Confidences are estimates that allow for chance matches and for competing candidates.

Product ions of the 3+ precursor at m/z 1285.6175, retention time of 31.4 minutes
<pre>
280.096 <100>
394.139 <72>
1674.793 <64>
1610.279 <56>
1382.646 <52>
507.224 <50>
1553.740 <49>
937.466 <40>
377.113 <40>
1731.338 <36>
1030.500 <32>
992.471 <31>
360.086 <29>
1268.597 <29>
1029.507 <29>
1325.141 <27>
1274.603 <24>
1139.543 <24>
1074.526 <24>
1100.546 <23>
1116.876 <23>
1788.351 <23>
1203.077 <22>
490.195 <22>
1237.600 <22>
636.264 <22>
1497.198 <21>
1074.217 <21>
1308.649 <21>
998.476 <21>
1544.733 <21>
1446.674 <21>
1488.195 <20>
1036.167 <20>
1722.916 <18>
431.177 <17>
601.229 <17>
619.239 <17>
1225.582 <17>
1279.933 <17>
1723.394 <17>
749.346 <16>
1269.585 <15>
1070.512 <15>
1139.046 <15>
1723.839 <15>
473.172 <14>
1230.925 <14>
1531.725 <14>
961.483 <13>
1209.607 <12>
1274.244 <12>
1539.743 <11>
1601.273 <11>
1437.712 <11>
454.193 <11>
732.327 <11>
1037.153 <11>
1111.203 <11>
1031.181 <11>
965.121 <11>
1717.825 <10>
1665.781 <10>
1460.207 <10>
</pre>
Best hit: SIDDLEEKVAHAKEENLSMHQMLDQTLLELNNM[Oxidation] (99%)
Precursor error: +3.5 ppm
Share of listed intensity explained: 66%
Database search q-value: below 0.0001
Neutral mass: 3853.831 Da
Ions assigned: 280.096 -> y2, 377.113 -> y3-17, 394.139 -> y3, 431.177 -> b4, 490.195 -> y4-17, 507.224 -> y4, 619.239 -> y5-17, 636.264 -> y5, 732.327 -> y6-17, 749.346 -> y6, 961.483 -> b17(2+), 1029.507 -> b9, 1070.512 -> b19(2+), 1100.546 -> b10, 1139.046 -> b20(2+), 1139.543 -> b20(2+) isotope, 1203.077 -> b21(2+), 1209.607 -> a11, 1237.600 -> b11, 1268.597 -> b22(2+), 1279.933 -> prec-17(3+), 1308.649 -> b12, 1325.141 -> b23(2+), 1382.646 -> b24(2+), 1446.674 -> b25(2+), 1488.195 -> b26-18(2+), 1497.198 -> b26(2+), 1544.733 -> b27-18(2+), 1553.740 -> b27(2+), 1601.273 -> b28-18(2+), 1610.279 -> b28(2+), 1665.781 -> b29-18(2+), 1674.793 -> b29(2+), 1731.338 -> b30(2+), 1788.351 -> b31(2+)

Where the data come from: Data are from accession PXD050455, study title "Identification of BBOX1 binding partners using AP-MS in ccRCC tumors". Species: Homo sapiens. Recorded for this sample: material: cell-derived xenograft tumor; extract: HA-agarose immunoprecipitate, tryptic digest. Protease used: trypsin. The instrument in this experiment was Q Exactive HF; ions were fragmented by HCD.